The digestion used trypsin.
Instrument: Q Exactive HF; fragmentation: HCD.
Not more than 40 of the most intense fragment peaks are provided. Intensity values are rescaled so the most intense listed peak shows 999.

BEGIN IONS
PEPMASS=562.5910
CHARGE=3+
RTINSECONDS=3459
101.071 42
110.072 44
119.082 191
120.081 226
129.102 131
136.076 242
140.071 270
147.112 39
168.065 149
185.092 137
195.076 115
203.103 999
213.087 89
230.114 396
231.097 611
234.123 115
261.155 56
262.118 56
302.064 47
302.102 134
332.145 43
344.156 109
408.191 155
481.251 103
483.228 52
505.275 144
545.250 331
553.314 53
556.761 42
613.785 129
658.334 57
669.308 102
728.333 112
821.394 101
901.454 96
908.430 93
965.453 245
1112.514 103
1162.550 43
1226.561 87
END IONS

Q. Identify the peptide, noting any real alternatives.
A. TETQNFGSYLHM(ox)GGK
Probability: 99%

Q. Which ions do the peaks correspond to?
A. 101.07 imm. Q | 110.07 imm. H | 120.08 imm. F | 129.10 y1-H2O | 136.08 imm. Y | 147.11 y1 | 203.10 a2 | 213.09 b2-H2O | 230.11 int. TQ | 231.10 b2 | 234.12 int. NF-CO | 261.16 y3 | 262.12 int. NF | 332.15 b3 | 344.16 int. TQN | 408.19 y4 | 481.25 y5-CH4SO | 483.23 y9++ | 545.25 y5 | 556.76 y10++ | 613.79 y11++ | 658.33 y6 | 728.33 y13++ | 821.39 y7 | 901.45 y9-CH4SO | 908.43 y8 | 965.45 y9 | 1112.51 y10 | 1226.56 y11

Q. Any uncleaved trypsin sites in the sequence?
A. It has none.

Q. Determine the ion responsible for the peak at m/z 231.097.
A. m/z 231.097 is identified as b2, representing the first 2 residues (TE), charge 1+.